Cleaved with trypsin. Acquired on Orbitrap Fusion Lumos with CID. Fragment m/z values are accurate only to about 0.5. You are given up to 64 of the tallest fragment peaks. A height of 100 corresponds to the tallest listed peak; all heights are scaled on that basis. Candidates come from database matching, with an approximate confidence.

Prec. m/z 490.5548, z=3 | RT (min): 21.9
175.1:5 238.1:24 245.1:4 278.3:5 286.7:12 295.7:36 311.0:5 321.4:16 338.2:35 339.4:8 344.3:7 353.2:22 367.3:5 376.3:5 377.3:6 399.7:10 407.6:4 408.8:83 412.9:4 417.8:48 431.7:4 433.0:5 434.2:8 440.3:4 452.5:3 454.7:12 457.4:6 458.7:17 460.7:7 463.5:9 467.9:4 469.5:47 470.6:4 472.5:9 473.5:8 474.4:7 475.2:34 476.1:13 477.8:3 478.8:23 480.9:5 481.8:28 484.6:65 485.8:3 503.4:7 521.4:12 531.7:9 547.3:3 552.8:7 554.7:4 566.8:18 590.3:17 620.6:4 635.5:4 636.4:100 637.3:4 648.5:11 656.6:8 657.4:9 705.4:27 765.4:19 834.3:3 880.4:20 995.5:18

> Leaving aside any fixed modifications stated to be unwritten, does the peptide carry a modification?
Yes, modified as follows: a TMT 6/10/11-plex tag on the N-terminus.

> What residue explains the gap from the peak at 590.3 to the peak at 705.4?
Spacing 115.1 -> aspartate (D), residue mass 115.0.

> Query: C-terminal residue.
Arginine, i.e. R.

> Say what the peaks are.
  175.1 y1
  338.2 y2
  475.2 y3
  238.1 y3²⁺
  590.3 y4
  295.7 y4²⁺
  705.4 y5
  353.2 y5²⁺
  834.3 y6
  417.8 y6²⁺
  547.3 y9²⁺
  377.3 b1
  434.2 b2
  521.4 b3
  636.4 b4
  765.4 b5
  880.4 b6
  995.5 b7
  566.8 b8²⁺
  648.5 b9²⁺
  408.8 y6-H2O²⁺
  503.4 b3-H2O
  431.7 b6-H2O²⁺
  484.6 precursor-H2O³⁺
  476.1 y3 isotope
  637.3 b4 isotope

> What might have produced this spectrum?
[+229.1629]-FGSDEDDHYR 0.99

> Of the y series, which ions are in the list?
y1, y2, y3, y4, y5, y6 and y9.

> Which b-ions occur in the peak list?
b1, b2, b3, b4, b5, b6, b7, b8 and b9.

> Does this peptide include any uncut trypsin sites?
It has none.

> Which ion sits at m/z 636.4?
m/z: 636.4 | Ion: b4 | Description: the first 4 residues (FGSD), charge 1+